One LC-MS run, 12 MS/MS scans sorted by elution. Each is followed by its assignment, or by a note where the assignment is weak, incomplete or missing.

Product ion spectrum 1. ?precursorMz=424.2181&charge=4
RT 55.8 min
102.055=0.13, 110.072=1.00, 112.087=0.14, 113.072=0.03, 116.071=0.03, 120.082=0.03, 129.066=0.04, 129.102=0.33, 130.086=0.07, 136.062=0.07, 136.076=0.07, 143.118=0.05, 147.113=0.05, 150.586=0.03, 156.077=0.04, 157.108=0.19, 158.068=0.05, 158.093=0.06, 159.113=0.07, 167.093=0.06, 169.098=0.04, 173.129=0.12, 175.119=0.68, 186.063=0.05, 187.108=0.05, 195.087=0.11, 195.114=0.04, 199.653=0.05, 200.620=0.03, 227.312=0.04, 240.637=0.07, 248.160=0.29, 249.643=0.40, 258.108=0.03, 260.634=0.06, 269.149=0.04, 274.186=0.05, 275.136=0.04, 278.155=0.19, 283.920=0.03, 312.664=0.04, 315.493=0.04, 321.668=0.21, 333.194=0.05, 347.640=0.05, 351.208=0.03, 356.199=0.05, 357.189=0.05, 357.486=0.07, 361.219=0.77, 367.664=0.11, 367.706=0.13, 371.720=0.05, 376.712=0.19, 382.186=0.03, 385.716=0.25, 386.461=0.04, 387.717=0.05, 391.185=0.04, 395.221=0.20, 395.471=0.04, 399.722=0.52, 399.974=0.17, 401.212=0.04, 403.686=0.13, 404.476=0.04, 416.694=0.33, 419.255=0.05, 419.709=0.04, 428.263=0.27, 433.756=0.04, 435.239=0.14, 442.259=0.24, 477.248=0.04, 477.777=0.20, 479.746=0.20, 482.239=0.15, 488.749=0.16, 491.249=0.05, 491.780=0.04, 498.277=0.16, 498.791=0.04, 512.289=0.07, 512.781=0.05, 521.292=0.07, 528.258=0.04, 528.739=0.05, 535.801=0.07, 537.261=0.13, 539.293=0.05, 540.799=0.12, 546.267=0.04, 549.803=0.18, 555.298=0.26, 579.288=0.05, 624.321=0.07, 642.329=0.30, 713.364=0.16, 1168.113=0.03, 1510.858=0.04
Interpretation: RRLS[+79.9663]STSLASGHSVR
Assignment confidence: fair
Next best: RRLSSTS[+79.9663]LASGHSVR - speculative; RRLSS[+79.9663]TSLASGHSVR - speculative; RRLSST[+79.9663]SLASGHSVR - speculative
Explained peaks under the best match: H immonium at 110.072, y3+ at 361.219, y1+ at 175.119, prec-H3PO4++++ at 399.722, y4++ at 249.643, y6+ at 642.329, b4-H3PO4++ at 248.160, y5+ at 555.298, b7-H3PO4++ at 385.716, b8-H3PO4++ at 442.259, y6++ at 321.668, b9-H3PO4++ at 477.777, b2++ at 157.108, y5++ at 278.155, b11-H3PO4++ at 549.803, prec-H3PO4++++ M+1 at 399.974, y4+ at 498.277, y7+ at 713.364, b8-H2O++ at 482.239, R-NH3 immonium at 112.087, internal GH at 195.087, y4-H2O++ at 240.637, b10-H3PO4++ at 521.292, internal SV-CO at 159.113, y6-H2O+ at 624.321, internal GH-CO at 167.093, y1-NH3+ at 158.093, y2+ at 274.186, internal SV at 187.108, y7++ at 357.189, b8++ at 491.249, y5-H2O++ at 269.149, prec-H2O++++ at 419.709, internal SV-H2O at 169.098, y6-H2O++ at 312.664, b6++ at 391.185, b6-H2O++ at 382.186

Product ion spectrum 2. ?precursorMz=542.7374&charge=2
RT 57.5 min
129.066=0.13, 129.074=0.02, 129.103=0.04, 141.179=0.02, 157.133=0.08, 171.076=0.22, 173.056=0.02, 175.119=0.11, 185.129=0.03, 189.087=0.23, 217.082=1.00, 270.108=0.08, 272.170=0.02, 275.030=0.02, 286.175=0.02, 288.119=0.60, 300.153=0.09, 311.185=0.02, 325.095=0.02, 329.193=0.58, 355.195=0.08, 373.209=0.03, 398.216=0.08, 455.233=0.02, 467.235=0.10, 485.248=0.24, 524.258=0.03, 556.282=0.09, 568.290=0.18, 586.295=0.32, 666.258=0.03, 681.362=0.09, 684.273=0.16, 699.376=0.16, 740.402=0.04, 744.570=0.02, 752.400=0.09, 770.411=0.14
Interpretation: TDALTSS[+79.9663]PGR
Assignment confidence: firm
Explained intensity: 76%
Backbone bonds with an ion: 5 of 9
Explained peaks: b2+ at 217.082, b3+ at 288.119, y3+ at 329.193, y6-H3PO4+ at 586.295, y5-H3PO4+ at 485.248, a2+ at 189.087, y6+ at 684.273, y7-H3PO4+ at 699.376, y8-H3PO4+ at 770.411, y1+ at 175.119, internal DAL at 300.153, b3-H2O+ at 270.108, y4-H3PO4+ at 398.216, internal AL-CO at 157.133, y6-H2O+ at 666.258, internal AL at 185.129, internal ALTS at 373.209, internal ALT at 286.175

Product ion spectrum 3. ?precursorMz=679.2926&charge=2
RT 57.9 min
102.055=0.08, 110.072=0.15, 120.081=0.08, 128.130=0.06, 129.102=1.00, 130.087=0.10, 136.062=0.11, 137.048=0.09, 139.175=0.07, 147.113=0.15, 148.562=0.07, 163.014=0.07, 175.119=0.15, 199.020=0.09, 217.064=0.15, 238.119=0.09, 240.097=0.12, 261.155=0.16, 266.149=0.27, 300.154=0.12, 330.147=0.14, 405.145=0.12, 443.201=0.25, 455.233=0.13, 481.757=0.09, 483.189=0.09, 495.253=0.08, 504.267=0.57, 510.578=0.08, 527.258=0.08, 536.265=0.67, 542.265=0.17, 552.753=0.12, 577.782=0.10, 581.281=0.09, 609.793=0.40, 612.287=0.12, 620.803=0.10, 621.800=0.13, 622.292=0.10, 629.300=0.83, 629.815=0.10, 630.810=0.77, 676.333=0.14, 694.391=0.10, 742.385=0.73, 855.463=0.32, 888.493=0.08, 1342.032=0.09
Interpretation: STS[+79.9663]M[+15.9949]LISSGHNK
Assignment confidence: good
Next best: S[+79.9663]TSM[+15.9949]LISSGHNK - speculative
Explained intensity: 45%
Backbone bonds with an ion: 7 of 11
Explained peaks under the best match: y1-H2O+ at 129.102, y6+ at 629.300, y7+ at 742.385, y10-H3PO4++ at 536.265, y8+ at 855.463, y5+ at 542.265, y2+ at 261.155, y1+ at 147.113, H immonium at 110.072, y4+ at 455.233, b4-H3PO4+ at 405.145, y1-NH3+ at 130.087

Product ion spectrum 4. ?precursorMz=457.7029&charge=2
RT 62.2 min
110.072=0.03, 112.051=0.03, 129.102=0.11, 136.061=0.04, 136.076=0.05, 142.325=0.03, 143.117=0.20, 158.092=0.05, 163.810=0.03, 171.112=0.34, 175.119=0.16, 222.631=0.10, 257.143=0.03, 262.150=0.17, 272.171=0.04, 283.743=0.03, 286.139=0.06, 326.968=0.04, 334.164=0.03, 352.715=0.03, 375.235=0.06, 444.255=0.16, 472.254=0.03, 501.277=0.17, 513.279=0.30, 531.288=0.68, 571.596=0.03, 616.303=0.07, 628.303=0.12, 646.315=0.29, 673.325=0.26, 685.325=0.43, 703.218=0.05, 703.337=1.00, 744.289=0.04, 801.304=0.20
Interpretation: LGDSS[+79.9663]LSR
Assignment confidence: good
Explained intensity: 64%
Backbone bonds with an ion: 6 of 7
Explained peaks: y7-H3PO4+ at 703.337, y5-H3PO4+ at 531.288, b2+ at 171.112, y6-H3PO4+ at 646.315, a2+ at 143.117, y7+ at 801.304, y2+ at 262.150, y1+ at 175.119, y4-H3PO4+ at 444.255, y4-H3PO4++ at 222.631, b3+ at 286.139, y3+ at 375.235, y1-NH3+ at 158.092, y6+ at 744.289

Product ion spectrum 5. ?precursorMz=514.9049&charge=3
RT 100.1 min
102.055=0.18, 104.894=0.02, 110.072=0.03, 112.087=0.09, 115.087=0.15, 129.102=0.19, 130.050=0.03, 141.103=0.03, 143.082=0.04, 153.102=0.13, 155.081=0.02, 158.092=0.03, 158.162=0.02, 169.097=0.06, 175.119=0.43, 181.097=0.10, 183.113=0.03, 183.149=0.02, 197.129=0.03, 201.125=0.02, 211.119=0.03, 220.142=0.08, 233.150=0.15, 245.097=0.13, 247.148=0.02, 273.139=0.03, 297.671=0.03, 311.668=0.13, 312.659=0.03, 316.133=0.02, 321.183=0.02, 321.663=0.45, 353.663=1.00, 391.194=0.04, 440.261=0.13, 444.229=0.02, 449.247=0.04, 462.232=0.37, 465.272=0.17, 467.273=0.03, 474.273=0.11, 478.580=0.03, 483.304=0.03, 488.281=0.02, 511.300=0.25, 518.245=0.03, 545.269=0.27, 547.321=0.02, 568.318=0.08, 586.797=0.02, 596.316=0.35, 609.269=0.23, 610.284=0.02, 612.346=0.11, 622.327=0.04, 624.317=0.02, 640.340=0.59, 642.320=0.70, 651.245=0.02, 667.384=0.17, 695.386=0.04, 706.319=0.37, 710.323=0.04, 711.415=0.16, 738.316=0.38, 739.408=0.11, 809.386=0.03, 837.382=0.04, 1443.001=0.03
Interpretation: RLTS[+79.9663]AEVPM[+15.9949]ATDR
Assignment confidence: tentative
Next best: RLT[+79.9663]SAEVPM[+15.9949]ATDR - tentative
Explained peaks under the best match: y6++ at 353.663, y6-CH4SO+ at 642.320, b6-H3PO4+ at 640.340, y6-CH4SO++ at 321.663, y1+ at 175.119, b6+ at 738.316, y4+ at 462.232, y6+ at 706.319, y5-CH4SO+ at 545.269, b5-H3PO4+ at 511.300, b5+ at 609.269, E immonium at 102.055, b4-H3PO4+ at 440.261, internal PM[+15.9949] at 245.097, b7-H3PO4+ at 739.408, R-NH3 immonium at 112.087, a6+ at 710.323, b7+ at 837.382, y3+ at 391.194, internal VP at 197.129, y1-NH3+ at 158.092, internal PM[+15.9949]A at 316.133

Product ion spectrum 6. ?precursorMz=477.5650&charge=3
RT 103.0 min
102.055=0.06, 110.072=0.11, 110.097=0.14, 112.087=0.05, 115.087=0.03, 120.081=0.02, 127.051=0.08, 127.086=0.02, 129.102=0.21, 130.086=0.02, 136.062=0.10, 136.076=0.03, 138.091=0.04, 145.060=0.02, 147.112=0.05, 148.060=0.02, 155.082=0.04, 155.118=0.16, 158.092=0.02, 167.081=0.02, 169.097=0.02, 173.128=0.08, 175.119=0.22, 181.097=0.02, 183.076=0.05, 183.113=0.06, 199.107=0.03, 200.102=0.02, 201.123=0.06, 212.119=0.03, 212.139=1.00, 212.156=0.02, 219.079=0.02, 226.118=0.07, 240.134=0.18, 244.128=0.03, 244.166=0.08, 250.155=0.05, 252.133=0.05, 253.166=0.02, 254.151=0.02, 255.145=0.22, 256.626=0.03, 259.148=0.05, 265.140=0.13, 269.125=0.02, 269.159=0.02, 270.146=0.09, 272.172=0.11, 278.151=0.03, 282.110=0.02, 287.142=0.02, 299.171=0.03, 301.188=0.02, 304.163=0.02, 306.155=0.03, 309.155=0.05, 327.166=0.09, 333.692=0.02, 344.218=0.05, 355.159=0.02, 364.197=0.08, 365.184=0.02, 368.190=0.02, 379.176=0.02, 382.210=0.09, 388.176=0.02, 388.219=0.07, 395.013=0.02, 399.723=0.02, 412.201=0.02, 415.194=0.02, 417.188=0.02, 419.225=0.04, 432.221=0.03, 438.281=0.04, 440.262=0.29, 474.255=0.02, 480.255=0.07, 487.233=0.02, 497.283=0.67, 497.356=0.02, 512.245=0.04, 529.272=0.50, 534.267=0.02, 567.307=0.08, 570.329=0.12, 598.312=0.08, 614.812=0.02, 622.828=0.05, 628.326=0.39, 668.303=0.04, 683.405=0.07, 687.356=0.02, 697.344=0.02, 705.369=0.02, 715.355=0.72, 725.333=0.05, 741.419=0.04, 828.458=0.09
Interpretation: AQS[+79.9663]VHSLVPQER
Assignment confidence: fair
Next best: AQSVHS[+79.9663]LVPQER - speculative
Explained peaks under the best match: y4+ at 529.272, y1+ at 175.119, y4++ at 265.140, H immonium at 110.072, y7+ at 828.458, y10-H3PO4++ at 567.307, E immonium at 102.055, b2-NH3+ at 183.076, R-NH3 immonium at 112.087, y6+ at 741.419, y4-NH3+ at 512.245, y4-NH3++ at 256.626, y3+ at 432.221, y8-H2O++ at 474.255, b2+ at 200.102, y1-NH3+ at 158.092, y3-NH3+ at 415.194, b4-H3PO4+ at 368.190, b7-H3PO4+ at 705.369, b3-H3PO4+ at 269.125, y2+ at 304.163

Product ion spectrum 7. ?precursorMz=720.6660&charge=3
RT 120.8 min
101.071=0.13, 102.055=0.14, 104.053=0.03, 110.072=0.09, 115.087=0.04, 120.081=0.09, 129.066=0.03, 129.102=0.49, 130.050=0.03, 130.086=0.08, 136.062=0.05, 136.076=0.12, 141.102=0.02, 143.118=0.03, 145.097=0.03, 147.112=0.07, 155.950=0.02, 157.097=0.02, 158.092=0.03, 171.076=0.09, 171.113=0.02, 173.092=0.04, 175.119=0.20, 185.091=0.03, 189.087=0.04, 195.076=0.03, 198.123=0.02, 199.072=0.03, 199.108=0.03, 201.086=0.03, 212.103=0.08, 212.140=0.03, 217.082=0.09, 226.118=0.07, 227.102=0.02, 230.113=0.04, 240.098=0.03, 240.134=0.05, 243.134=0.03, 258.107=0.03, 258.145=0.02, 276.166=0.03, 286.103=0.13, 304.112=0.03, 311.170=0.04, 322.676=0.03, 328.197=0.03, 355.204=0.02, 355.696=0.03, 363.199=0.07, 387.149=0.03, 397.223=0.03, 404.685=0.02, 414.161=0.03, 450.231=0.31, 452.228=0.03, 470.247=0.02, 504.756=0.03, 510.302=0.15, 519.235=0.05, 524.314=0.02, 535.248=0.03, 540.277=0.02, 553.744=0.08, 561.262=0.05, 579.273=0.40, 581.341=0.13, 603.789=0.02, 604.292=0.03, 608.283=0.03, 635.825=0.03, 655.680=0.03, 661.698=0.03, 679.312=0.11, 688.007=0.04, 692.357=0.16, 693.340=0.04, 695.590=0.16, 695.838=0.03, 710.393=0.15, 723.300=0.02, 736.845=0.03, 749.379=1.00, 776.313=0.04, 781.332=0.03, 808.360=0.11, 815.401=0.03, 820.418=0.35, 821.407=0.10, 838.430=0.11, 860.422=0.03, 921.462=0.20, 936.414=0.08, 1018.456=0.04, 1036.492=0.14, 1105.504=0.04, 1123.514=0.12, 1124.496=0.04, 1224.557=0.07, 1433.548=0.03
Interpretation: KAQS[+79.9663]LAEQTSDTAGLESSTR
Assignment confidence: firm
Explained intensity: 69%
Backbone bonds with an ion: 16 of 19
Explained peaks: y7+ at 749.379, y5+ at 579.273, y8+ at 820.418, y4+ at 450.231, y9+ at 921.462, y1+ at 175.119, y6+ at 692.357, b5-H3PO4+ at 510.302, y10+ at 1036.492, E immonium at 102.055, internal TSD-H2O at 286.103, b6-H3PO4+ at 581.341, Q immonium at 101.071, y11+ at 1123.514, b7+ at 808.360, b6+ at 679.312, b8-H3PO4+ at 838.430, internal TS-H2O at 171.076, internal DT at 217.082, internal QT-H2O at 212.103, b8+ at 936.414, b10-H2O++ at 553.744, y3+ at 363.199, y12+ at 1224.557, y5-H2O+ at 561.262, b9++ at 519.235, y11-H2O+ at 1105.504, prec-H3PO4+++ at 688.007, internal TA at 173.092, internal TS at 189.087, b10+ at 1124.496, internal QT at 230.113, b3-NH3+ at 311.170, internal TA-CO at 145.097, internal GL-CO at 143.118, internal AE at 201.086, y9-H2O++ at 452.228, internal DT-H2O at 199.072, b5+ at 608.283, internal AG at 129.066, internal EQ at 258.107, internal EQ-H2O at 240.098, internal LE at 243.134, b3+ at 328.197, y2+ at 276.166, b4-H3PO4+ at 397.223, b7-H3PO4++ at 355.696, y12-H2O++ M+1 at 604.292, y1-NH3+ at 158.092, internal TSD at 304.112, b7++ at 404.685, y12-H2O++ at 603.789, b9-H3PO4++ at 470.247, internal GL at 171.113

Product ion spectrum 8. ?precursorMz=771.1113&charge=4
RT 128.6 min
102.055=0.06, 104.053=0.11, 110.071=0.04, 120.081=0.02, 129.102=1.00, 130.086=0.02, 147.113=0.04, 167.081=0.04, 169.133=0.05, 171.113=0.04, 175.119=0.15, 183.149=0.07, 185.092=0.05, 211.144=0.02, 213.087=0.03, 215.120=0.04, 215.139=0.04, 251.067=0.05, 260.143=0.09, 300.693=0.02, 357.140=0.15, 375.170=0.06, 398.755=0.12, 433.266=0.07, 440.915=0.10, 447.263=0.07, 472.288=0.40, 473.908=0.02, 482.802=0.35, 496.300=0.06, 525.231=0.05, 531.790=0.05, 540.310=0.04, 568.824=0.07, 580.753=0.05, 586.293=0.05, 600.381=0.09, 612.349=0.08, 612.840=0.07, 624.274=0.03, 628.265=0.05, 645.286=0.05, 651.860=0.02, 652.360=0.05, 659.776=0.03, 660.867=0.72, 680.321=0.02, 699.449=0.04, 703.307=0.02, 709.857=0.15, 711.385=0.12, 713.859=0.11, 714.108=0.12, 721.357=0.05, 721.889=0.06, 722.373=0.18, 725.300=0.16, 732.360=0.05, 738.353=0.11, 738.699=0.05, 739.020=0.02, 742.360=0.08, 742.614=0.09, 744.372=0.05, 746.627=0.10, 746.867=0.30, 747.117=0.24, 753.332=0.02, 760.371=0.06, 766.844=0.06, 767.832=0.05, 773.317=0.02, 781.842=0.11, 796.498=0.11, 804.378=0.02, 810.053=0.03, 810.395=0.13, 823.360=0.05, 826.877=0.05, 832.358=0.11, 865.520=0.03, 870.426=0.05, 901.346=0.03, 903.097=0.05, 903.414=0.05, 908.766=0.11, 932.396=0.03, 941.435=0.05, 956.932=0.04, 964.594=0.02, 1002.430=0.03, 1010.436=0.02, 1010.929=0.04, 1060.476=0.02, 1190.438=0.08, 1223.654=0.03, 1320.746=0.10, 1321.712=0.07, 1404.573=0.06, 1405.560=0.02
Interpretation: MKDNEEREQSSDLTPSGDVS[+79.9663]PVKPLSR
Assignment confidence: firm
Explained intensity: 52%
Backbone bonds with an ion: 15 of 26
Explained peaks: y13-H3PO4++ at 660.867, y4+ at 472.288, y9-H3PO4++ at 482.802, b12++ at 725.300, internal PSGD at 357.140, y1+ at 175.119, y13++ at 709.857, y14-H3PO4++ at 711.385, y7++ at 398.755, M immonium at 104.053, y7+ at 796.498, b14++ at 832.358, y26++++ at 738.353, b13++ at 781.842, prec-H3PO4++++ at 746.627, y13-H3PO4+ at 1320.746, b2+ at 260.143, y5+ at 600.381, y12-H3PO4++ at 612.349, y8-H3PO4++ at 433.266, y11-H3PO4++ at 568.824, internal PL-CO at 183.149, E immonium at 102.055, b3+ at 375.170, y14++ at 760.371, prec-NH3++++ at 766.844, y24+++ at 903.097, y9++ at 531.790, b9++ at 580.753, y25+++ at 941.435, b14-H2O++ at 823.360, b7+ at 903.414, internal PS at 185.092, internal PS-H2O at 167.081, internal LT at 215.139, y10-H3PO4++ at 540.310, b18++ M+1 at 1010.929, y6+ at 699.449, y12-H3PO4+ at 1223.654, y8-H3PO4+ at 865.520, b10++ at 624.274, b18++ at 1010.436, y5++ at 300.693, internal PL at 211.144, b13-NH3++ at 773.317, y9-H3PO4+ at 964.594

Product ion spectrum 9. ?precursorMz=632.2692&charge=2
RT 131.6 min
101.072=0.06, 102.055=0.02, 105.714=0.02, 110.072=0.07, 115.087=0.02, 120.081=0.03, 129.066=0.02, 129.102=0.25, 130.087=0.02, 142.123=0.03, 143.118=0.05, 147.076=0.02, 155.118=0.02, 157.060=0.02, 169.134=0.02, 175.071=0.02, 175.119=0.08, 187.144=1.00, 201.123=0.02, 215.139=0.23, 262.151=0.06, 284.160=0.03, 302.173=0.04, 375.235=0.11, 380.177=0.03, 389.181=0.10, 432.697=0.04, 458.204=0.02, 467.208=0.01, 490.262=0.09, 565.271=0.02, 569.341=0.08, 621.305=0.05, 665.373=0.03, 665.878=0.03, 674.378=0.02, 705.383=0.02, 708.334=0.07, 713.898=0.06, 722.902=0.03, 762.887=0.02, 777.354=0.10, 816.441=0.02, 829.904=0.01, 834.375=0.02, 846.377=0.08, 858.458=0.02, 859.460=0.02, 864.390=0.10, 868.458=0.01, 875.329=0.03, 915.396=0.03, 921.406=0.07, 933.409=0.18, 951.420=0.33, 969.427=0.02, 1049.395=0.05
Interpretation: TLSSS[+79.9663]SMDLSR
Assignment confidence: firm
Explained intensity: 64%
Backbone bonds with an ion: 9 of 10
Explained peaks: a2+ at 187.144, y9-H3PO4+ at 951.420, b2+ at 215.139, y3+ at 375.235, y7-H3PO4+ at 777.354, y8-H3PO4+ at 864.390, y7-H3PO4++ at 389.181, y4+ at 490.262, y1+ at 175.119, y6+ at 708.334, y2+ at 262.151, y9+ at 1049.395, y5+ at 621.305, y8-H3PO4++ at 432.697, b3+ at 302.173, y7+ at 875.329, b3-H2O+ at 284.160, internal SS-H2O at 157.060, internal SS at 175.071, internal LS at 201.123, internal SS-CO at 147.076

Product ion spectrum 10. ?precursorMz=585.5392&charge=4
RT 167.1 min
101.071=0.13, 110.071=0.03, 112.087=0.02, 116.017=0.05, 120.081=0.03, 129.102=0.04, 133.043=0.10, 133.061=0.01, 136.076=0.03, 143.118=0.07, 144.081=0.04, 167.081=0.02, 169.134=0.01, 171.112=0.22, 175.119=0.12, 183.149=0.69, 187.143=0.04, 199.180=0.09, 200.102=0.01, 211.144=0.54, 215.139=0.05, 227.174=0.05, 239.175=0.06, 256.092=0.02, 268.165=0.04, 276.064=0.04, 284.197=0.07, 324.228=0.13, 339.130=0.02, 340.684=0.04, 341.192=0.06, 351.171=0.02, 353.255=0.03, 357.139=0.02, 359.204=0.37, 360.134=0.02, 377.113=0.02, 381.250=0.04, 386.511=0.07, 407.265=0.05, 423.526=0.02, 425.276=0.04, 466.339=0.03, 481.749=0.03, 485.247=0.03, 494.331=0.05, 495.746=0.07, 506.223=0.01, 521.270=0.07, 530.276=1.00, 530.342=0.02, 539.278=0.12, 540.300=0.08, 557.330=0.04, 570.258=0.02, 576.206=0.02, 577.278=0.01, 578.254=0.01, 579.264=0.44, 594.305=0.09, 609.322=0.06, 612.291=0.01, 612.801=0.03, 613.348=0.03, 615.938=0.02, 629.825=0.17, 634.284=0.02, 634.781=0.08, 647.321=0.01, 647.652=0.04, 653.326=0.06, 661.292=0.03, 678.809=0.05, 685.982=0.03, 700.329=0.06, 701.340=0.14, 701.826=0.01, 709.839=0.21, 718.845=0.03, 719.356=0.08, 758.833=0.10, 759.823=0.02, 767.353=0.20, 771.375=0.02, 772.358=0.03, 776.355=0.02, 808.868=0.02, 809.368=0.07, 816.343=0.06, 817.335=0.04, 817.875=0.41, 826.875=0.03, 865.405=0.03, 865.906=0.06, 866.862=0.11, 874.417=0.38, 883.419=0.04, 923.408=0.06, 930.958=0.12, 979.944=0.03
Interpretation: LGLPLLTDC[+57.0215]AQPSRPHGS[+79.9663]PSR
Assignment confidence: firm
Explained intensity: 81%
Backbone bonds with an ion: 12 of 20
Explained peaks: y10-H3PO4++ at 530.276, internal LP-CO at 183.149, internal LP at 211.144, y10++ at 579.264, y15-H3PO4++ at 817.875, y16-H3PO4++ at 874.417, y3+ at 359.204, b2+ at 171.112, y13-H3PO4++ at 709.839, y14-H3PO4++ at 767.353, y12-H3PO4++ at 629.825, internal LPL at 324.228, Q immonium at 101.071, y17-H3PO4++ at 930.958, y1+ at 175.119, y15++ at 866.862, y13++ at 758.833, C(cam) immonium at 133.043, y11-H3PO4++ at 594.305, internal LL-CO at 199.180, y11-NH3++ at 634.781, y7-H3PO4+ at 719.356, internal PLLTD at 540.300, y10+++ at 386.511, b3+ at 284.197, a2+ at 143.118, y3-H2O+ at 341.192, y16++ at 923.408, internal PLLTDC[+57.0215] at 700.329, y14++ at 816.343, internal LL at 227.174, b5+ at 494.331, internal LT at 215.139, y12++ at 678.809, b4+ at 381.250, internal LT-CO at 187.143, internal PLLT at 425.276, y7+ at 817.335, internal DC[+57.0215] at 276.064, internal GLP at 268.165, y17++ at 979.944, y18+++ at 685.982, y9-H3PO4++ at 481.749, y5-H3PO4+ at 485.247, a5+ at 466.339, a4+ at 353.255, H immonium at 110.071, R-NH3 immonium at 112.087, y10-H2O++ at 570.258, internal C[+57.0215]AQ at 360.134, y16+++ at 615.938, y11-H2O++ at 634.284, internal TDC[+57.0215] at 377.113, internal AQ at 200.102, y15+++ at 578.254, y13+++ at 506.223

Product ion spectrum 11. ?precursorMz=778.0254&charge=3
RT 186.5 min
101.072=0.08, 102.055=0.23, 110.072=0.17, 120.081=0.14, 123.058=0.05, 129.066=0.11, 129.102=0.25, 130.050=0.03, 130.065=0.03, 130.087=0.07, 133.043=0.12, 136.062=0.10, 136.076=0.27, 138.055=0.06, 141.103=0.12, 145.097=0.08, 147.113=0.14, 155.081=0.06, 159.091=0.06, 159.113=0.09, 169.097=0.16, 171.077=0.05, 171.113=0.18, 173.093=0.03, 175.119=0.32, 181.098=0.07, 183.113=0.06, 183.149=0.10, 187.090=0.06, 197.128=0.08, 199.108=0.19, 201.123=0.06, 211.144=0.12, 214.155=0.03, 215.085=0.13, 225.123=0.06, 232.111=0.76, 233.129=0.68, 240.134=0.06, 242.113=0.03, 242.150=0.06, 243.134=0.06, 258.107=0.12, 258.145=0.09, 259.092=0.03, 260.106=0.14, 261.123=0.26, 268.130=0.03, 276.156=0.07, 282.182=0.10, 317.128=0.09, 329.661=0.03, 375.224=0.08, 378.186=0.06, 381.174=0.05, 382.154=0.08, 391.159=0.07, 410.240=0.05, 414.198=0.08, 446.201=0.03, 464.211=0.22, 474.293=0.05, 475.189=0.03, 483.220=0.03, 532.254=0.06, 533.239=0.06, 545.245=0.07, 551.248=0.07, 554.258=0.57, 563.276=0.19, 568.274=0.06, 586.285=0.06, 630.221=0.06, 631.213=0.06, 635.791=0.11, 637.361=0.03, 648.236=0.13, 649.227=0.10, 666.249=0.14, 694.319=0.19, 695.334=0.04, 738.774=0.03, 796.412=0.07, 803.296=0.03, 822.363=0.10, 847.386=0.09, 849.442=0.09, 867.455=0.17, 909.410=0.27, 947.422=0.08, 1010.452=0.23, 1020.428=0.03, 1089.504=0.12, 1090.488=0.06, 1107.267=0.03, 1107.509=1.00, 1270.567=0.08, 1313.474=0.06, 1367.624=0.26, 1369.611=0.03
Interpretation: QLSSTS[+79.9663]PLAPYPTSQMVSSDR
Assignment confidence: tentative
Next best: QLS[+79.9663]STSPLAPYPTSQMVSSDR - speculative; QLSS[+79.9663]TSPLAPYPTSQMVSSDR - speculative; QLSST[+79.9663]SPLAPYPTSQMVSSDR - speculative
Explained peaks under the best match: y10+ at 1107.509, y10++ at 554.258, y1+ at 175.119, y8+ at 909.410, Y immonium at 136.076, y12+ at 1367.624, y9+ at 1010.452, y4+ at 464.211, y6+ at 694.319, y5+ at 563.276, b9-H3PO4+ at 867.455, b6-H2O+ at 666.249, y10-H2O+ at 1089.504, y11++ at 635.791, internal PLA at 282.182, a1+ at 101.072, b9-H2O+ at 947.422, internal PTSQ at 414.198, y11+ at 1270.567, b8-H3PO4+ at 796.412, b2-NH3+ at 225.123, b2+ at 242.150, b6-H3PO4+ at 586.285, y10-NH3+ at 1090.488, y4-H2O+ at 446.201, a2+ at 214.155

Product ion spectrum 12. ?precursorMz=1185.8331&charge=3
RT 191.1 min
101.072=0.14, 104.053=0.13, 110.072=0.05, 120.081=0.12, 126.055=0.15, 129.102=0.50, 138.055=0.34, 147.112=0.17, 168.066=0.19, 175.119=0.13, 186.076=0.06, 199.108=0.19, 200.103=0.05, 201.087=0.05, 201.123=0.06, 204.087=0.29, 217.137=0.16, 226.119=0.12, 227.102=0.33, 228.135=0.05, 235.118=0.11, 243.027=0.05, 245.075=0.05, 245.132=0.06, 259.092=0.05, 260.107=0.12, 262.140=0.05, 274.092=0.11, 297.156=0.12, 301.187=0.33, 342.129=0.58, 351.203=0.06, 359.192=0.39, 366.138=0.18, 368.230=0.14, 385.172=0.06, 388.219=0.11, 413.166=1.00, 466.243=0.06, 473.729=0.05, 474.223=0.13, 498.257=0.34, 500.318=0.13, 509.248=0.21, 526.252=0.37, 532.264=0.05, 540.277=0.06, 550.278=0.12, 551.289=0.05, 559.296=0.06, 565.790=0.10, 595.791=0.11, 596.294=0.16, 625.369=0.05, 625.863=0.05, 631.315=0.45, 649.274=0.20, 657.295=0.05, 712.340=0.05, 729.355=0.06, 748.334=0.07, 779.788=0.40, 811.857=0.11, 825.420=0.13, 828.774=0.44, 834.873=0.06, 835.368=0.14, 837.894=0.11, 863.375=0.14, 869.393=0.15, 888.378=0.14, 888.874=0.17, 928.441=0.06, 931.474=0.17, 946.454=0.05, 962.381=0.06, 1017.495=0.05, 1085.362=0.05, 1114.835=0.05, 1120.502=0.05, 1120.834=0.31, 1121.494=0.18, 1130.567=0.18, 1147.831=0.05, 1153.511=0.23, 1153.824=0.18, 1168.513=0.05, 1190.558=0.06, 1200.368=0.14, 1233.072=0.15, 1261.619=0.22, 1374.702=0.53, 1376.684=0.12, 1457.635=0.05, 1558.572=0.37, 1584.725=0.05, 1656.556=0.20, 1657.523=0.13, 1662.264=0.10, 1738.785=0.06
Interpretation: MLPHAPGVQMQAIPEDAIPEES[+79.9663]GDEDEDDPDK
Assignment confidence: good
Explained intensity: 46%
Backbone bonds with an ion: 11 of 31
Explained peaks: internal PEDA at 413.166, internal PED at 342.129, b13+ at 1374.702, y1-H2O+ at 129.102, b12++ at 631.315, y14++ at 828.774, y14-H3PO4++ at 779.788, y3+ at 359.192, y14-H3PO4+ at 1558.572, internal PEDAI at 526.252, b12+ at 1261.619, y14+ at 1656.556, b9+ at 931.474, y1+ at 147.112, a2+ at 217.137, b11++ M+1 at 596.294, Q immonium at 101.072, M immonium at 104.053, y4+ at 474.223, b5+ at 550.278, internal APG at 226.119, b11++ at 595.791, internal PHAPGV at 559.296, b2+ at 245.132, b11+ at 1190.558, b9++ at 466.243, y2+ at 262.140, H immonium at 110.072, b5-H2O+ at 532.264

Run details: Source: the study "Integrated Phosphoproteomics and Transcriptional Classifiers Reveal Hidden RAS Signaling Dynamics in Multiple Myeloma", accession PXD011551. Taxon: Homo sapiens. Sample conditions: health: multiple myeloma; strain: AMO-1; extract: phosphopeptide enrichment (Fe3+-IMAC). Protease: trypsin. For these measurements the instrument was Q Exactive Plus and fragmentation was done by HCD.